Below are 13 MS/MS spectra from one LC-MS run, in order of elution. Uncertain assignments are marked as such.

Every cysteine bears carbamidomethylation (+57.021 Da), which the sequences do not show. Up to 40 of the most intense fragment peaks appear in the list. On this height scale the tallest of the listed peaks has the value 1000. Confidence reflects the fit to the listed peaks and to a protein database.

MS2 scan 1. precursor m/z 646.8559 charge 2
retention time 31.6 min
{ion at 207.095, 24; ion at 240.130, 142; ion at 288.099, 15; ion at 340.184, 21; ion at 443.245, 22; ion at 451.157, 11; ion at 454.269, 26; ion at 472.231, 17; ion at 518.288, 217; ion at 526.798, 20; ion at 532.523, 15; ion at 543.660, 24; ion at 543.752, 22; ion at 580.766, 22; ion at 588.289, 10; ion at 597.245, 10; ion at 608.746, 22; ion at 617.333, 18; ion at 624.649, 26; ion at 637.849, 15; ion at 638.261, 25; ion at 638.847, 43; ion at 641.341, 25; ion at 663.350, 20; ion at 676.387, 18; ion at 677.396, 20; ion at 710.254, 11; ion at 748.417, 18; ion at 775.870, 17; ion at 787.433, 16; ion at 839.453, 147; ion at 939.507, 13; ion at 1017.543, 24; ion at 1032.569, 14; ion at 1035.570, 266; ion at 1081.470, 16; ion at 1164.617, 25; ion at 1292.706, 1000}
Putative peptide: no peptide assigned
Precursor neutral mass: 1291.697 Da

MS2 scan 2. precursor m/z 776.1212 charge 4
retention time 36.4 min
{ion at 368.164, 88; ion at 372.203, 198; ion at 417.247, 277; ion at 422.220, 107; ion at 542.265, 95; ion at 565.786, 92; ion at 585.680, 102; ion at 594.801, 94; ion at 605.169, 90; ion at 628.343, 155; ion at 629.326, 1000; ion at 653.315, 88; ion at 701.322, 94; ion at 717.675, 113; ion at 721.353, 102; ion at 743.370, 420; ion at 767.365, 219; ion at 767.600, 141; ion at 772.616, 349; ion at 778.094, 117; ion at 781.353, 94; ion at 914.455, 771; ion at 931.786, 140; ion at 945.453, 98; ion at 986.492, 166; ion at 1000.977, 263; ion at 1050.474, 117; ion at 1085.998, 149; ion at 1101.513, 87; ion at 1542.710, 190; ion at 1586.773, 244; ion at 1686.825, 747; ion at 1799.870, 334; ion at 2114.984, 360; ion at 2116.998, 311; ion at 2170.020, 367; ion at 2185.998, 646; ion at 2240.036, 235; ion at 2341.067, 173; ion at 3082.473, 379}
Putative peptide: not identified
Precursor neutral mass: 3100.456 Da

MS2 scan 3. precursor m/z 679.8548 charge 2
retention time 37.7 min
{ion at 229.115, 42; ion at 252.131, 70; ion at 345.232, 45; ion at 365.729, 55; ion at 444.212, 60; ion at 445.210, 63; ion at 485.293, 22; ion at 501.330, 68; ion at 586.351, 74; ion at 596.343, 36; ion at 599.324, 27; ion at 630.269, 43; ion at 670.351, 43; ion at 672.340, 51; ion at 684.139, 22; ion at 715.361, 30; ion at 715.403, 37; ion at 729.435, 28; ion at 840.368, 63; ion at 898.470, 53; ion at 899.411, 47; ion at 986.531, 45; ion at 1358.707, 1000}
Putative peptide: no confident match
Precursor neutral mass: 1357.695 Da

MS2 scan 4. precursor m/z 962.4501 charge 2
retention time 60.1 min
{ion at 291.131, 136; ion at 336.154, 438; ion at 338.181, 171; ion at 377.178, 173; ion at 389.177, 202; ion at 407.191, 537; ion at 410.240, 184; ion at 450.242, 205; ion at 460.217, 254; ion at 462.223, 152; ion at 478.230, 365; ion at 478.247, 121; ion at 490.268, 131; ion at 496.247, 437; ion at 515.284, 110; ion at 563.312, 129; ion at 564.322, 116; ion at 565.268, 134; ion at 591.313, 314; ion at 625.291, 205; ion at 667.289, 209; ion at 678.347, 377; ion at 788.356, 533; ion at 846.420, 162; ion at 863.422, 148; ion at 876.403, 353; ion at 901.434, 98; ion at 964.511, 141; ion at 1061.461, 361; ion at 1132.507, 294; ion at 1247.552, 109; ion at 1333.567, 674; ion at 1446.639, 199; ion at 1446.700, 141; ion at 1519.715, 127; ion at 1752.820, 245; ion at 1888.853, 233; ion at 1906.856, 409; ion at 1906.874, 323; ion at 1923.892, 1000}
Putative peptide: not identified
Precursor neutral mass: 1922.886 Da

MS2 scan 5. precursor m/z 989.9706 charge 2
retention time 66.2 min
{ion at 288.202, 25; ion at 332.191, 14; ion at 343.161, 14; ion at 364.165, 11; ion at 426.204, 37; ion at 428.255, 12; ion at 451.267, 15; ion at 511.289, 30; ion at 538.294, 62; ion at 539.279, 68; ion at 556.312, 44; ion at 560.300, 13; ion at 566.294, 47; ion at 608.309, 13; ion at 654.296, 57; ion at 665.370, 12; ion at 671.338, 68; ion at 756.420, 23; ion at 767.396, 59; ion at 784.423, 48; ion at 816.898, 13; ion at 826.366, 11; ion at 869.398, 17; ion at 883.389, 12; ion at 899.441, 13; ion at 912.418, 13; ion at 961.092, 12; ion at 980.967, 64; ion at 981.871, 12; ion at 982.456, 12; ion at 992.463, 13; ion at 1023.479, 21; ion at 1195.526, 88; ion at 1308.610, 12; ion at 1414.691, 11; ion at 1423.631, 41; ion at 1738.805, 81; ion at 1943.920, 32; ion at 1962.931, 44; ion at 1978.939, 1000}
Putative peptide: no confident match
Precursor neutral mass: 1977.927 Da

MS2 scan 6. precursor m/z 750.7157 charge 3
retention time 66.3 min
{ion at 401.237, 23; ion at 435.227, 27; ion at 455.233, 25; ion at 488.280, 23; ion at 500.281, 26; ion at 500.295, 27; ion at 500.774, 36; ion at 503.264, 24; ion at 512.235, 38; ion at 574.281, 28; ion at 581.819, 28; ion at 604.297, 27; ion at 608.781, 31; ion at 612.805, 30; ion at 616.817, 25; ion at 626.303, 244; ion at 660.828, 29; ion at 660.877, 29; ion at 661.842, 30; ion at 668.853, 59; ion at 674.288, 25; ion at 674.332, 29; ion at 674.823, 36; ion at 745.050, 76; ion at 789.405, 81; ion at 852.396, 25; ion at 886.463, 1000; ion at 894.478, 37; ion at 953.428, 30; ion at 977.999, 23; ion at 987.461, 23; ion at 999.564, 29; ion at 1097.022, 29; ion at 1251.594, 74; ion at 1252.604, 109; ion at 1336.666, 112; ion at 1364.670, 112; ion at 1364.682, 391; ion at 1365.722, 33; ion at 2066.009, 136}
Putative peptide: ALDSLHLGSQDNLPSDVLNNK [90%]
Error: -1.6 ppm
Bonds covered: 7 of 20
Precursor neutral mass: 2249.125 Da
Assigned peaks: 886.463 = y8 | 1364.682 = b13 | 626.303 = b12++ | 2066.009 = y19 | 1252.604 = b12 M+1 | 789.405 = y7 | 745.050 = precursor-NH3+++ | 1251.594 = b12 | 894.478 = b9 | 674.332 = b13-NH3++ | 999.564 = y9 | 435.227 = y8-NH3++ | 500.281 = b5 | 488.280 = y4

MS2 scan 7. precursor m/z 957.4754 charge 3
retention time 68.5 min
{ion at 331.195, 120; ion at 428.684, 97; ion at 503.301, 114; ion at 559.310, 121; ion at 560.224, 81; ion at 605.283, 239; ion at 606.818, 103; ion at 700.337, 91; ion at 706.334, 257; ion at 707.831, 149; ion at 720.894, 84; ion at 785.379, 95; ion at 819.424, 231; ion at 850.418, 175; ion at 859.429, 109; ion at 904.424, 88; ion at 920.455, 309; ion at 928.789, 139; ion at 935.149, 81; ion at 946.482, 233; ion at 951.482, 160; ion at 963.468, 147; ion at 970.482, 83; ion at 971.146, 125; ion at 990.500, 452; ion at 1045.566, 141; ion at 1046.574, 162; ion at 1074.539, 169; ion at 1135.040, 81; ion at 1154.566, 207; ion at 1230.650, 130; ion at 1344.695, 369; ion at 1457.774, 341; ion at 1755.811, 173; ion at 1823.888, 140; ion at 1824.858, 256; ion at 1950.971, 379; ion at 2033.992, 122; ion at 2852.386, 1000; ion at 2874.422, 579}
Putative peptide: unknown
Precursor neutral mass: 2869.404 Da
Part of the spectrum fits: KFNLSNEIVANGGLNGSYATITTADGNK, 3+, precursor 957.14. Ions: 503.301 = b4 | 706.334 = y7 | 819.424 = y8 | 1045.566 = b9 | 1154.566 = y11 | 1230.650 = b11 | 1344.695 = b13 | 1457.774 = b14

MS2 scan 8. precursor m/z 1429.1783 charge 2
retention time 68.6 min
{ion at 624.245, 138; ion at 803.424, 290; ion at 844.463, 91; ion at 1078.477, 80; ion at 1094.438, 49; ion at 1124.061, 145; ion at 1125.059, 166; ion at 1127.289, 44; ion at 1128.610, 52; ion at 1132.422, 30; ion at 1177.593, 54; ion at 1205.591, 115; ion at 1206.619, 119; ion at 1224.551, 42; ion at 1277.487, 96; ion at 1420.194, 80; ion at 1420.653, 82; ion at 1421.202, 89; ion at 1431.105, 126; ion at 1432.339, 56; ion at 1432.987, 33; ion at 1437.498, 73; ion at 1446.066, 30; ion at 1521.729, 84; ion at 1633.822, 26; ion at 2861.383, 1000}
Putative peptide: none found
Precursor neutral mass: 2856.342 Da

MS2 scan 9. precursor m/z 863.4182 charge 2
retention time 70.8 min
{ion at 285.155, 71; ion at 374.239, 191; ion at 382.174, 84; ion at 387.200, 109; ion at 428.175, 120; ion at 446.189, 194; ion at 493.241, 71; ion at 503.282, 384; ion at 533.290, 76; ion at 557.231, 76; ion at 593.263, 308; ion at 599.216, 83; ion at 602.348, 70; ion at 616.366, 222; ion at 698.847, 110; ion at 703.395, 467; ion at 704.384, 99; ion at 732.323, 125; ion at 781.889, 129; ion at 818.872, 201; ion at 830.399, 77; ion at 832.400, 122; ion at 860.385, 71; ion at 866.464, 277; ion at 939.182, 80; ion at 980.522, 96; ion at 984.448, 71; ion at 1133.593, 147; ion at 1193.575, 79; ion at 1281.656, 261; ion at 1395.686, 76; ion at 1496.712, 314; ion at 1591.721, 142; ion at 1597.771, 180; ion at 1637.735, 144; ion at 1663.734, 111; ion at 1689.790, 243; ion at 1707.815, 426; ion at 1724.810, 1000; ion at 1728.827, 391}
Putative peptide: unidentified
Precursor neutral mass: 1724.822 Da

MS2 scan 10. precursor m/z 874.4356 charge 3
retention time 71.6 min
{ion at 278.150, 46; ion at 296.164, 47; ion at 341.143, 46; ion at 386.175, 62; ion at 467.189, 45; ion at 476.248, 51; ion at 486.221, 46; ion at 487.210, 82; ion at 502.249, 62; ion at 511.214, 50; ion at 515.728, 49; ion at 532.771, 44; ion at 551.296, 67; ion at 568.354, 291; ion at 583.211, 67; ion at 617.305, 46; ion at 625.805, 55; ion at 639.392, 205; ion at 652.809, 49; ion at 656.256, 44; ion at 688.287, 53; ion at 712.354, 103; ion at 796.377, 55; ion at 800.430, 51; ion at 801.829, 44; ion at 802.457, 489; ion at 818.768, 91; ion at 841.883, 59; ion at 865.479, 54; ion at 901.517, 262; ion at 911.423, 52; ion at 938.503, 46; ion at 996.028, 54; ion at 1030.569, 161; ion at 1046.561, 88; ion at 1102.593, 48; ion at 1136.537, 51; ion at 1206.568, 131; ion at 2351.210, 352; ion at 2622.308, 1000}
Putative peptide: no reliable match
Precursor neutral mass: 2620.285 Da

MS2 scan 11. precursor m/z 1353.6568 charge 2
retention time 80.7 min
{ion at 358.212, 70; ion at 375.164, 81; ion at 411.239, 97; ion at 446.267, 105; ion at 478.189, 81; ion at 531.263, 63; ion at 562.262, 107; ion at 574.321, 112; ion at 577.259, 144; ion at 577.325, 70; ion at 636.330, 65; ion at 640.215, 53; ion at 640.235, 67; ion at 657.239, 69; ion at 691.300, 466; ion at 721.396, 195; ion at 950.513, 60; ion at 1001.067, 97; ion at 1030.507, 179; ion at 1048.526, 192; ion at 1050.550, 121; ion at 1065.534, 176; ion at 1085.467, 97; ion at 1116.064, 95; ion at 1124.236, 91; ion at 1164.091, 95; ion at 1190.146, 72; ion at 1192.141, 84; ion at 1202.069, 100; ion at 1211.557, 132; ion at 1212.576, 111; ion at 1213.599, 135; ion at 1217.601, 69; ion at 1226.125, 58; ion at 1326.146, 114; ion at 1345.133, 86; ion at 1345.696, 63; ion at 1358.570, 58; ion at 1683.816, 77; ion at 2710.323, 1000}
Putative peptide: EQYGVNPLFYGPQYTEVFAGLDAK [90%]
Error: -0.8 ppm
Bonds covered: 10 of 23
Precursor neutral mass: 2705.299 Da
Assigned peaks: 691.300 = b6 | 721.396 = y7 | 1048.526 = b9 | 1030.507 = b9-H2O | 1065.534 = y19++ | 577.259 = b5 | 1213.599 = y11 | 1211.557 = b10 | 1050.550 = y10 | 574.321 = y6 | 446.267 = y4 | 1345.133 = precursor-NH3++ | 478.189 = b4 | 358.212 = int PLF

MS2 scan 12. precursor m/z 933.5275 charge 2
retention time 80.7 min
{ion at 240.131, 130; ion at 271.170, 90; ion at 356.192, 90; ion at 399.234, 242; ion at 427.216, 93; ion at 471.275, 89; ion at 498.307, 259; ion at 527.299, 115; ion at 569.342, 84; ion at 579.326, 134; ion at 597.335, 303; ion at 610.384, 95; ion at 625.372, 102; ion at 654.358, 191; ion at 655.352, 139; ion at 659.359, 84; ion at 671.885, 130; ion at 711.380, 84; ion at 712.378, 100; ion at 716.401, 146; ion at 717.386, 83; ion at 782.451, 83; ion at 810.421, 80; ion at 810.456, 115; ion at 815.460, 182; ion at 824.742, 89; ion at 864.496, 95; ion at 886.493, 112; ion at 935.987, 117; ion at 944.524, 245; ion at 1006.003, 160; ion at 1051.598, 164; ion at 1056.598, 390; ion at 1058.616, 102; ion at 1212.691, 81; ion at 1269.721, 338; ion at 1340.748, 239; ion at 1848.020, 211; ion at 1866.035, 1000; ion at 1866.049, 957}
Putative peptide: not identified
Precursor neutral mass: 1865.040 Da

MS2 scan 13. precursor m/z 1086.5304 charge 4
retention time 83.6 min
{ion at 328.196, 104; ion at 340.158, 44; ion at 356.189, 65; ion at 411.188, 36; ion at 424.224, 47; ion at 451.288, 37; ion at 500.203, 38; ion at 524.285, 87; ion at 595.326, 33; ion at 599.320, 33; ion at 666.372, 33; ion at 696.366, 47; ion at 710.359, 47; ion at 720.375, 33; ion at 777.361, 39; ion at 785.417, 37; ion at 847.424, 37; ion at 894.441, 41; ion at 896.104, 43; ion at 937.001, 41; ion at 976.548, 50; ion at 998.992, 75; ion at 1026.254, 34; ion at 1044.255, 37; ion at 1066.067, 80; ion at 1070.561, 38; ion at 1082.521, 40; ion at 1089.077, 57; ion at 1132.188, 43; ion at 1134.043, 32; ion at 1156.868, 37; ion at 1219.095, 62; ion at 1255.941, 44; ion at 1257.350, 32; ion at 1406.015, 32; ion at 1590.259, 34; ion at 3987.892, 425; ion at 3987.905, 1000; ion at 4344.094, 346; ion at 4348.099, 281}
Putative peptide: not identified
Precursor neutral mass: 4342.092 Da

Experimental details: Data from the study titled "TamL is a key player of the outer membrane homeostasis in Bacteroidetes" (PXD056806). Source organism: Flavobacterium johnsoniae. Sample conditions: medium: CYE medium. Peptides were produced with trypsin as the protease. Acquisition was done on timsTOF Pro.